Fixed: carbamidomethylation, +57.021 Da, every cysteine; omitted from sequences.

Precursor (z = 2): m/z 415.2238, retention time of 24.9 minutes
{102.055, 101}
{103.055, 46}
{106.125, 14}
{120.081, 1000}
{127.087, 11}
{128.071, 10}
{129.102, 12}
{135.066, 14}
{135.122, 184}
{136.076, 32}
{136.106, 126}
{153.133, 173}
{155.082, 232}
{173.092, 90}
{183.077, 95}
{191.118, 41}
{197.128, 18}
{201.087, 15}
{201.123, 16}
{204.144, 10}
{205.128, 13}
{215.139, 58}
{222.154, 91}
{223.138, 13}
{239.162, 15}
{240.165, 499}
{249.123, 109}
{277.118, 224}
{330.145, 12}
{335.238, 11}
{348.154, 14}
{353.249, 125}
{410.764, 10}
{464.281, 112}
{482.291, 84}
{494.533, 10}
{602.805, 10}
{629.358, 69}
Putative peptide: EAFEISK(+6.02)
Est. probability: 0.99
Modified residues: a heavy SILAC label on K7; Molecular formula: C31[13C]6H58N8O13; Calculated monoisotopic mass: 828.4325 Da; Error: +0.7 ppm; Matched intensity: 85%; Neutral mass: 828.433 Da; Order not fixed by the main ion series: E1-A2
Ion assignments: 153.133 y1, 240.165 y2, 353.249 y3, 482.291 y4, 629.358 y5, 201.087 b2, 348.154 b3, 135.122 y1-18, 136.106 y1-17, 222.154 y2-18, 223.138 y2-17, 335.238 y3-18, 464.281 y4-18, 183.077 b2-18, 330.145 b3-18, 102.055 a1, 173.092 a2, 201.123 IS internal, 249.123 FE-28 internal, 277.118 FE internal, 120.081 F immonium

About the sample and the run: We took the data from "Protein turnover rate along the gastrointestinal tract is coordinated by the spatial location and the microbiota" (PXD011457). The sample was obtained from Mus musculus. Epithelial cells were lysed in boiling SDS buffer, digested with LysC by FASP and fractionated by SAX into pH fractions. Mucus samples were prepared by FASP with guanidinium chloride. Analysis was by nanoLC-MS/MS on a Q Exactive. Experimental condition: treatment: germ-free. Fragment ions were generated by HCD.